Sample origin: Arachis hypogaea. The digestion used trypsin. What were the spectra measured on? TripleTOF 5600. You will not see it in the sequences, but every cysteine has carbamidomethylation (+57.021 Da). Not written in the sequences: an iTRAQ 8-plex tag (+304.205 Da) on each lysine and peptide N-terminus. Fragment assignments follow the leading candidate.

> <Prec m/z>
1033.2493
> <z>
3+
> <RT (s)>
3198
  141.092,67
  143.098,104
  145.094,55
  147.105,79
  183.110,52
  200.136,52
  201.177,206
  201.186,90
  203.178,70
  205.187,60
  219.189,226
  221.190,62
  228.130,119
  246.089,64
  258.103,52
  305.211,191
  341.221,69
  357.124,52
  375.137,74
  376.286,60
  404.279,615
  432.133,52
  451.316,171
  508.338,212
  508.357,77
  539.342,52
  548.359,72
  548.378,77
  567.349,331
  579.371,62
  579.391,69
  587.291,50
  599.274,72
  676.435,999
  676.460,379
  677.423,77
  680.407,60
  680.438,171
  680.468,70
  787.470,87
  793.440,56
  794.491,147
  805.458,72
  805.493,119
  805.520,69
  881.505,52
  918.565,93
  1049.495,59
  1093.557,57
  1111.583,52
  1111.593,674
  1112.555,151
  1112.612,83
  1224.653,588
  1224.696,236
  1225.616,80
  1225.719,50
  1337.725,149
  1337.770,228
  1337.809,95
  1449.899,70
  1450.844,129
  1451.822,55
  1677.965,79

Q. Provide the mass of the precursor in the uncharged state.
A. That works out to 3096.726 Da: (m/z − 1.00728) × 3.

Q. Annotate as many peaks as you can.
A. 451.32 y1, 508.34 y2, 579.37 y3, 676.44 y4, 805.46 y5, 918.57 y6, 404.28 b1, 567.35 b2, 680.44 b3, 881.51 b5, 1224.65 b8, 1337.73 b9, 1677.97 b12, 787.47 y5-H2O, 1093.56 b7-H2O, 376.29 a1, 539.34 a2, 246.09 MN internal, 341.22 LLN internal, 357.12 EMN-H2O internal, 375.14 EMN internal, 305.21 cleaved tag

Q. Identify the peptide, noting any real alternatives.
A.
1) VYLNSDDLLLNLQEMNLEPAGK (99%)